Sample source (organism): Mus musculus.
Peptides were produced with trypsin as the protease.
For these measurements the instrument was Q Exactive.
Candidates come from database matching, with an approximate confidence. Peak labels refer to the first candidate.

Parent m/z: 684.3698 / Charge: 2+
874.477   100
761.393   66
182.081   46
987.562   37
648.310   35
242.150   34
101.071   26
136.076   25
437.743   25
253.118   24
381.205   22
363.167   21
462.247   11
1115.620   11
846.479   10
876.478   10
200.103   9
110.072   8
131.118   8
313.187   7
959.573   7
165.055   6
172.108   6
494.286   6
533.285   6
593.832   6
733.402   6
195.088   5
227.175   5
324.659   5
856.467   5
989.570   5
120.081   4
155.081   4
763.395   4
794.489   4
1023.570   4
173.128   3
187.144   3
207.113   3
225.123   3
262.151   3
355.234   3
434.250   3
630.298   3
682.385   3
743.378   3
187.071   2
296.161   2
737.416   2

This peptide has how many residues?
13 residues.

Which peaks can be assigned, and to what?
{"imm(Q)": 101.071, "imm(H)": 110.072, "imm(Y)": 136.076, "internal GP": 155.081, "internal QA-CO": 172.108, "y1+": 182.081, "internal AD": 187.071, "b2+": 195.088, "internal QA": 200.103, "internal LL": 227.175, "internal LQ": 242.150, "y2+": 253.118, "internal LQA": 313.187, "b7++": 324.659, "internal LLQ": 355.234, "y3-H2O+": 363.167, "b8++": 381.205, "a5+": 434.250, "b9++": 437.743, "b5+": 462.247, "b10++": 494.286, "b6+": 533.285, "b12++": 593.832, "b7-H2O+": 630.298, "b7+": 648.310, "a8+": 733.402, "b8-H2O+": 743.378, "b8+": 761.393, "a9+": 846.479, "b9-H2O+": 856.467, "b9+": 874.477, "a10+": 959.573, "b10+": 987.562, "b11+": 1115.620}

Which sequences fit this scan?
HGPAVADLLLQAY
Assignment confidence: secure
Not ruled out: none in contention